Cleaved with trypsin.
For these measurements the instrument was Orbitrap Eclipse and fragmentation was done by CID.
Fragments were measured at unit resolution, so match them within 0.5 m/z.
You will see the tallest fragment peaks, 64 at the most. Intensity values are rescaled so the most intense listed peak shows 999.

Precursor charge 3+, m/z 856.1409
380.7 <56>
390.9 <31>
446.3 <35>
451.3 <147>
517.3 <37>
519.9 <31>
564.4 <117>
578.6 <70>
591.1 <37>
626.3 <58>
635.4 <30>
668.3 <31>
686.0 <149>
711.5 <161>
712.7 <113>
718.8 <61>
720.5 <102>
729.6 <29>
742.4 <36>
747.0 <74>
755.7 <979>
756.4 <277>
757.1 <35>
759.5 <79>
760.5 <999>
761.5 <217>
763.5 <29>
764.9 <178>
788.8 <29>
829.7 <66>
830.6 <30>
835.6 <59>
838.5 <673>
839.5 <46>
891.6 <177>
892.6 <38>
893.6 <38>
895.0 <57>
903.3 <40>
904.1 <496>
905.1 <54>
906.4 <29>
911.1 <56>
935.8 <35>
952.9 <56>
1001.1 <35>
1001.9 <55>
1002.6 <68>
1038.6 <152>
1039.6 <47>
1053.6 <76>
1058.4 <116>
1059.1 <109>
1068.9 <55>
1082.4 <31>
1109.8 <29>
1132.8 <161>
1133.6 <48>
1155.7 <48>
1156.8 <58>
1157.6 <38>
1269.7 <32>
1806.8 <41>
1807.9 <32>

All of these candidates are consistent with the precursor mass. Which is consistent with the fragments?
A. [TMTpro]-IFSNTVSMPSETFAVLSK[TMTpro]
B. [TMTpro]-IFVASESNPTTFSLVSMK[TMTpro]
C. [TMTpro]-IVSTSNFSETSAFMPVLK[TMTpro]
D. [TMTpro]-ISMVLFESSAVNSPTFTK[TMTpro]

C, sequence [TMTpro]-IVSTSNFSETSAFMPVLK[TMTpro]. b and y ions that find a matching peak: 4 for A, 4 for B, 16 for C and 1 for D.

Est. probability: 99%
Explained peaks: {"y1+": 451.3, "y2+": 564.4, "y4+": 760.5, "y5+": 891.6, "y5++": 446.3, "y6+": 1038.6, "y6++": 519.9, "y7+": 1109.8, "b2+": 517.3, "b6+": 906.4, "b7+": 1053.6, "b9+": 1269.7, "b9++": 635.4, "b10++": 686.0, "b11++": 729.6, "b12++": 764.9, "b13++": 838.5, "b14+": 1806.8, "b14++": 904.1, "b17++": 1058.4, "b9-H2O++": 626.3, "b11-H2O++": 720.5, "b12-H2O++": 755.7, "b14-H2O++": 895.0, "y4+ 13C": 761.5, "y5+ 13C": 892.6, "y6+ 13C": 1039.6, "b14+ 13C": 1807.9}